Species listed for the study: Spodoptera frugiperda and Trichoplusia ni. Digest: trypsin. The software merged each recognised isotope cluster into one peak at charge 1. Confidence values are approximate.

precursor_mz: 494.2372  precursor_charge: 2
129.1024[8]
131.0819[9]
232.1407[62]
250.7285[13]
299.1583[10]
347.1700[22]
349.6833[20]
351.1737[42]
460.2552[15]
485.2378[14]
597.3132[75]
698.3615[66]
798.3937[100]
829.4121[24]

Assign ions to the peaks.
a2	131.0819
y2	232.1407
y5²⁺	299.1583
y3	347.1700
y6²⁺	349.6833
y4	460.2552
p-H2O²⁺	485.2378
y5	597.3132
y6	698.3615
y7	829.4121

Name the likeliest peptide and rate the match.
SAMTHIDGR
Confidence: 0.99